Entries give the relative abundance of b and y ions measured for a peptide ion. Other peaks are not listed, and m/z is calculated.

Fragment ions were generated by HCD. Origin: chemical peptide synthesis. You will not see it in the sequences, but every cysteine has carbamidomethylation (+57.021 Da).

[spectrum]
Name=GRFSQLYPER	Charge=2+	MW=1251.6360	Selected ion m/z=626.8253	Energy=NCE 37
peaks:
    175.119(100.0) = y(1)
    214.130(12.4) = b(2)
    401.214(35.1) = y(3)
    448.230(3.5) = b(4)
    564.278(24.3) = y(4)
    576.289(18.9) = b(5)
    677.362(24.1) = y(5)
    689.373(28.7) = b(6)
    805.420(14.2) = y(6)
    852.436(36.4) = b(7)
    892.452(30.8) = y(7)
    1039.521(30.4) = y(8)
    1078.532(16.0) = b(9)

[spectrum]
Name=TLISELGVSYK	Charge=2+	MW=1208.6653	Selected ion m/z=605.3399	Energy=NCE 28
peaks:
    147.113(11.2) = y(1)
    215.139(94.8) = b(2)
    310.176(4.6) = y(2)
    328.223(11.8) = b(3)
    397.208(15.3) = y(3)
    398.216(2.9) = y(7)^2
    415.255(4.3) = b(4)
    496.277(4.8) = y(4)
    498.274(13.5) = y(9)^2
    544.298(4.3) = b(5)
    553.298(20.7) = y(5)
    666.382(18.1) = y(6)
    795.425(16.7) = y(7)
    882.457(97.9) = y(8)
    995.541(100.0) = y(9)

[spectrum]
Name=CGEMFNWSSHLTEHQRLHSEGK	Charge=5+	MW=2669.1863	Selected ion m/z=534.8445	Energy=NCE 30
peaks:
    147.113(24.4) = y(1)
    204.134(29.6) = y(2)
    218.059(23.9) = b(2)
    347.102(100.0) = b(3)
    364.528(8.0) = y(9)^3
    420.209(18.5) = y(4)
    477.759(5.6) = y(8)^2
    478.142(35.1) = b(4)
    524.606(40.4) = y(13)^3
    546.289(23.0) = y(9)^2
    553.617(46.1) = y(14)^3
    557.268(6.0) = y(5)
    582.627(73.2) = y(15)^3
    625.211(12.3) = b(5)
    644.654(58.6) = y(16)^3
    661.334(51.9) = y(11)^2
    682.668(26.7) = y(17)^3
    717.876(51.4) = y(12)^2
    739.254(8.2) = b(6)
    786.406(7.8) = y(13)^2
    829.922(22.8) = y(14)^2
    873.438(33.9) = y(15)^2
    966.477(5.9) = y(16)^2

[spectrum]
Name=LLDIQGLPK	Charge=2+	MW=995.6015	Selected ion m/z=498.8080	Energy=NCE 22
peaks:
    147.113(1.2) = y(1)
    227.175(51.0) = b(2)
    244.166(19.4) = y(2)
    328.211(0.3) = y(6)^2
    342.202(14.5) = b(3)
    357.250(1.6) = y(3)
    385.724(1.4) = y(7)^2
    414.271(8.1) = y(4)
    442.266(5.9) = y(8)^2
    455.286(3.6) = b(4)
    542.330(11.7) = y(5)
    583.345(2.8) = b(5)
    640.366(2.6) = b(6)
    655.414(10.1) = y(6)
    753.451(6.8) = b(7)
    770.441(100.0) = y(7)
    883.525(11.7) = y(8)

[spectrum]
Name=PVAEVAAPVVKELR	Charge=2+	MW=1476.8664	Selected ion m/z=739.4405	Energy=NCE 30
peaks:
    175.119(6.8) = y(1)
    197.128(48.0) = b(2)
    268.166(42.7) = b(3)
    288.203(17.9) = y(2)
    397.208(79.0) = b(4)
    417.246(3.7) = y(3)
    420.769(4.2) = y(7)^2
    456.287(2.3) = y(8)^2
    491.806(3.7) = y(9)^2
    496.277(31.8) = b(5)
    541.340(4.0) = y(10)^2
    545.341(5.4) = y(4)
    567.314(25.4) = b(6)
    605.861(4.7) = y(11)^2
    638.351(16.0) = b(7)
    641.380(27.2) = y(12)^2
    644.409(4.2) = y(5)
    690.914(6.8) = y(13)^2
    735.404(0.4) = b(8)
    743.477(2.3) = y(6)
    834.472(0.8) = b(9)
    840.530(100.0) = y(7)
    911.567(53.4) = y(8)
    933.540(0.9) = b(10)
    982.604(93.6) = y(9)
    1081.673(35.7) = y(10)
    1190.678(2.6) = b(12)
    1210.715(21.0) = y(11)
    1281.753(42.7) = y(12)
    1303.762(0.6) = b(13)
    1380.821(3.9) = y(13)

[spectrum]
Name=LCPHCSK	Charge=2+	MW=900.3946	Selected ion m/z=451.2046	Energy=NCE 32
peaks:
    147.113(10.2) = y(1)
    234.145(2.4) = y(2)
    266.121(7.3) = y(4)^2
    274.122(24.2) = b(2)
    314.647(14.2) = y(5)^2
    394.175(41.8) = y(3)
    394.663(10.3) = y(6)^2
    531.234(22.6) = y(4)
    628.287(100.0) = y(5)
    788.318(1.6) = y(6)

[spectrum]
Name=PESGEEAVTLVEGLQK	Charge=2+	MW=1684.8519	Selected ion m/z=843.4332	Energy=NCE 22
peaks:
    147.113(8.3) = y(1)
    227.103(45.2) = b(2)
    275.171(14.0) = y(2)
    314.135(18.0) = b(3)
    371.156(6.0) = b(4)
    388.255(4.0) = y(3)
    445.277(33.5) = y(4)
    500.199(30.5) = b(5)
    574.320(39.2) = y(5)
    629.241(33.3) = b(6)
    673.388(39.8) = y(6)
    700.278(38.2) = b(7)
    786.472(28.0) = y(7)
    794.907(7.0) = y(15)^2
    799.347(71.9) = b(8)
    887.520(100.0) = y(8)
    900.395(19.2) = b(9)
    986.588(44.4) = y(9)
    1013.479(18.2) = b(10)
    1057.625(35.3) = y(10)
    1112.547(24.0) = b(11)
    1186.668(29.1) = y(11)
    1241.590(15.1) = b(12)
    1298.611(2.8) = b(13)
    1315.710(3.3) = y(12)
    1372.732(8.8) = y(13)
    1411.695(6.1) = b(14)
    1459.764(36.1) = y(14)

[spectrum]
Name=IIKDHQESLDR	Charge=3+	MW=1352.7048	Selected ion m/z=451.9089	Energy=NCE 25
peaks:
    175.119(10.3) = y(1)
    227.175(8.0) = b(2)
    245.635(0.6) = y(4)^2
    290.146(2.0) = y(2)
    304.182(1.0) = b(5)^2
    368.211(3.6) = b(6)^2
    374.185(2.4) = y(6)^2
    403.230(1.9) = y(3)
    432.732(3.9) = b(7)^2
    442.715(11.2) = y(7)^2
    470.297(0.9) = b(4)
    476.248(0.7) = b(8)^2
    490.262(9.6) = y(4)
    500.228(11.2) = y(8)^2
    564.276(100.0) = y(9)^2
    590.304(5.3) = b(10)^2
    607.356(4.8) = b(5)
    619.305(9.9) = y(5)
    620.818(53.5) = y(10)^2
    747.363(3.7) = y(6)
    884.422(2.7) = y(7)
    999.449(2.8) = y(8)

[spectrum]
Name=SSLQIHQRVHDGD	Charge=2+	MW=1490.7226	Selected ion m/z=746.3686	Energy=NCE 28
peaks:
    175.071(8.3) = b(2)
    288.155(12.5) = b(3)
    416.214(41.3) = b(4)
    443.152(49.9) = y(4)
    482.223(10.8) = y(8)^2
    525.296(12.1) = b(9)^2
    529.298(11.0) = b(5)
    538.765(10.6) = y(9)^2
    542.221(21.4) = y(5)
    593.826(42.1) = b(10)^2
    602.794(15.6) = y(10)^2
    651.339(87.5) = b(11)^2
    659.337(28.8) = y(11)^2
    666.357(18.4) = b(6)
    679.850(19.2) = b(12)^2
    698.322(29.0) = y(6)
    702.853(13.1) = y(12)^2
    794.416(12.4) = b(7)
    826.380(36.7) = y(7)
    950.517(16.2) = b(8)
    963.439(100.0) = y(8)
    1049.585(32.7) = b(9)
    1076.523(39.9) = y(9)

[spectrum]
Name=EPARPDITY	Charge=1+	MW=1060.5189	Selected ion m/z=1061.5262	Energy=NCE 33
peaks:
    454.241(21.5) = b(4)
    608.293(11.8) = y(5)
    666.321(66.8) = b(6)
    779.405(10.2) = b(7)
    880.452(15.3) = b(8)
    932.484(100.0) = y(8)

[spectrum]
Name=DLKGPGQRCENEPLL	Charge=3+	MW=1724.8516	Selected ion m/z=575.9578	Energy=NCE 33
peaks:
    132.102(51.2) = y(1)
    229.118(8.5) = b(2)
    245.186(8.8) = y(2)
    342.239(16.6) = y(3)
    357.213(3.3) = b(3)
    414.235(9.9) = b(4)
    426.738(1.7) = b(8)^2
    506.753(2.1) = b(9)^2
    511.287(1.1) = b(5)
    568.309(0.8) = b(6)
    571.275(12.4) = b(10)^2
    628.296(40.2) = b(11)^2
    692.817(100.0) = b(12)^2
    696.367(1.5) = b(7)
    741.344(18.4) = b(13)^2
    749.378(0.8) = y(13)^2
    797.886(7.9) = b(14)^2
    852.469(1.0) = b(8)
    1141.542(1.3) = b(10)
    1384.627(0.7) = b(12)

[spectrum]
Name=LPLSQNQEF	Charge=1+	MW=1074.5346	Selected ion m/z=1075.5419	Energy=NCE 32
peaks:
    211.144(100.0) = b(2)
    324.228(29.6) = b(3)
    411.260(74.4) = b(4)
    537.230(24.2) = y(4)
    539.319(81.2) = b(5)
    653.362(65.8) = b(6)
    781.420(62.7) = b(7)
    865.405(19.5) = y(7)
    910.463(62.4) = b(8)
    962.458(70.9) = y(8)

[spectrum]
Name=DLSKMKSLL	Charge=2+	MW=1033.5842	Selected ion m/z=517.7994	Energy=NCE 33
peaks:
    132.102(100.0) = y(1)
    229.118(8.7) = b(2)
    245.186(60.0) = y(2)
    332.218(7.9) = y(3)
    352.194(14.5) = b(6)^2
    395.710(53.1) = b(7)^2
    444.245(13.3) = b(4)
    452.252(60.7) = b(8)^2
    460.313(93.9) = y(4)
    575.286(79.2) = b(5)
    703.381(31.6) = b(6)
    790.413(28.2) = b(7)
    903.497(17.6) = b(8)

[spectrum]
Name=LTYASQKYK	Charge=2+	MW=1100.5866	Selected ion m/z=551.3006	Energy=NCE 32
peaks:
    147.113(59.3) = y(1)
    215.139(55.0) = b(2)
    310.176(28.0) = y(2)
    378.202(6.8) = b(3)
    444.235(64.4) = y(7)^2
    449.239(4.0) = b(4)
    478.248(6.1) = b(8)^2
    494.759(40.9) = y(8)^2
    566.330(8.2) = y(4)
    653.362(62.1) = y(5)
    724.399(76.1) = y(6)
    887.462(100.0) = y(7)
    955.488(13.2) = b(8)
    988.510(28.1) = y(8)